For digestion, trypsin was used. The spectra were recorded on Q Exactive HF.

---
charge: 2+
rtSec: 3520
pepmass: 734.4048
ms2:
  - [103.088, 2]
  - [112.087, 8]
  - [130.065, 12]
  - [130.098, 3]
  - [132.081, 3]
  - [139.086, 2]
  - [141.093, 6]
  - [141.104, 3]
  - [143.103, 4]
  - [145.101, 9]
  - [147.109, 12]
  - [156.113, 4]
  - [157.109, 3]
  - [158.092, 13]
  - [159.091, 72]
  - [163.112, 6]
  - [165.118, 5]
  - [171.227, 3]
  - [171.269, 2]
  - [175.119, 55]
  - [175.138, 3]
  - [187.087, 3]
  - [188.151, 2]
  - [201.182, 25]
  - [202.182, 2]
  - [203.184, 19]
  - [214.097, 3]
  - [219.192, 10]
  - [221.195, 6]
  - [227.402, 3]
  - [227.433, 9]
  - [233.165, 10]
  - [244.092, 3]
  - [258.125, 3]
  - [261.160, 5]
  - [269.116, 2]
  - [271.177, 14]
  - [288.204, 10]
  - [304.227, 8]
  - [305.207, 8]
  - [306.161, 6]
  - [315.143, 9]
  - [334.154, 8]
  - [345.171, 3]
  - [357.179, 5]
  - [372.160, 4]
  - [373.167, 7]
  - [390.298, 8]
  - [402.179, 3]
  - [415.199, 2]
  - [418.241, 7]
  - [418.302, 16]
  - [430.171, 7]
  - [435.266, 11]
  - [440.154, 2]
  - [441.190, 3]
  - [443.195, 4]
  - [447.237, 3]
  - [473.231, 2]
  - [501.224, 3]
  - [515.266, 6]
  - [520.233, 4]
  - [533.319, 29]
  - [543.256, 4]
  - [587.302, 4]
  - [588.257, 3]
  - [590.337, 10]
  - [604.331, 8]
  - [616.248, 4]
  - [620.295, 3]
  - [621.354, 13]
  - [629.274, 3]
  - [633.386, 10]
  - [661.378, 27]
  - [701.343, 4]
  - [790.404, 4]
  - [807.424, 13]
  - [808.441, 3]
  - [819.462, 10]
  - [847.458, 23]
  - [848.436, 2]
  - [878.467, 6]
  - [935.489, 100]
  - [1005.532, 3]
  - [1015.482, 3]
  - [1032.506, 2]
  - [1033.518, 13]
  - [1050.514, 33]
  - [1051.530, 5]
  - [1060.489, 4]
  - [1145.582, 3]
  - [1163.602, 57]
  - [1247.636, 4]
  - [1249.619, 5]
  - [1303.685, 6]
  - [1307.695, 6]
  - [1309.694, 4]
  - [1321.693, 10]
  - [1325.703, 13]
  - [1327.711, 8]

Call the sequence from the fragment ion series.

The precursor, m/z 734.4048 with charge state 2+, has neutral mass 1466.795 Da.

Start at 19.018 (water plus a proton) and follow the y series from the C-terminus:
y1 175.119: +156.101 = R
y2 288.204: +113.085 = L/I
y3 435.266: +147.062 = F
y4 621.354: +186.088 = W
y5 807.424: +186.070 = W
y6 878.467: +71.043 = A
y7 935.489: +57.022 = G
y8 1050.514: +115.025 = D
Going from the last y ion to the whole peptide (MH+): 417.29 = L/I with the terminal +304.21

In the b series, reading runs from the N-terminus and begins at a proton (1.007):
b1 418.302: +417.295 = L/I with the terminal +304.21
b2 533.319: +115.017 = D
b3 590.337: +57.018 = G
b4 661.378: +71.041 = A
b5 847.458: +186.080 = W

The peptide comes out as [+304.2054]-LDGAWWFLR, calculated mass 1466.798 Da. The ladders do not distinguish L from I.

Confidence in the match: 99%
Identified fragments:
y1	175.119
y2	288.204
y3	435.266
y4	621.354
y5	807.424
y6	878.467
y7	935.489
y8	1050.514
b1	418.302
b2	533.319
b3	590.337
b4	661.378
b5	847.458
y1-H2O	157.109
y1-NH3	158.092
y2-NH3	271.177
y3-NH3	418.241
y4-NH3	604.331
y5-NH3	790.404
y8-H2O	1032.506
a1	390.298
a4	633.386
a5	819.462
internal FL-CO	233.165
internal DGA	244.092
internal AW	258.125
internal FL	261.160
internal WF-CO	306.161
internal GAW	315.143
internal WF	334.154
internal WW-CO	345.171
internal WW	373.167
internal DGAW	430.171
internal WFL	447.237
internal GAWW	501.224
internal WWF	520.233
imm(R-NH3)	112.087
imm(W)	159.091